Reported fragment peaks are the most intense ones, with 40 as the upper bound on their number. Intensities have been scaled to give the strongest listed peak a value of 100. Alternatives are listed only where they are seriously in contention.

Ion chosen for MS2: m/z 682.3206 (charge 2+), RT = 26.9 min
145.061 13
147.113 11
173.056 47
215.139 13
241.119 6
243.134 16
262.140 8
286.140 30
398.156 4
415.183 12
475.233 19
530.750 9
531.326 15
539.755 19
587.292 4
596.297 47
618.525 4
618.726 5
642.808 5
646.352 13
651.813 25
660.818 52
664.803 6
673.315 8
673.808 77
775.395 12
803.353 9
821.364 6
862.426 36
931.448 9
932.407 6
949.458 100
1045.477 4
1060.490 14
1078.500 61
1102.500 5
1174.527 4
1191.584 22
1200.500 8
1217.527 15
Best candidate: [Carbamyl]-ELESSEDRLDK
Certainty: 90%
Elemental formula: C54H90N16O25
Precursor error: +0.3 ppm
Bond coverage: 9 of 10
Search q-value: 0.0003
Measured neutral mass: 1362.627 Da
Residues the ladder does not order: R8-L9
Fragment assignments: a1 145.061; y1 147.113; b1 173.056; LE-CO internal 215.139; LE internal 243.134; y2 262.140; b2 286.140; b3 415.183; y8++ 475.233; y9-H2O++ 530.750; y4 531.326; y9++ 539.755; y10-H2O++ 587.292; y10++ 596.297; y5 646.352; parent-H2O++ 673.315; parent-NH3++ 673.808; y6 775.395; y7 862.426; y8-H2O 931.448; y8 949.458; y9-H2O 1060.490; y9 1078.500; b9 1102.500; y10 1191.584; b10-NH3 1200.500; b10 1217.527

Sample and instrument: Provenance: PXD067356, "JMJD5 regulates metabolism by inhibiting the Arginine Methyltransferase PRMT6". Species in the dataset: Homo sapiens and Mus musculus. Sample details: genotype: JMJD5 catalytically dead mutant. Enzymatic digestion was performed using trypsin. Run on Orbitrap Fusion Lumos, fragmented with HCD.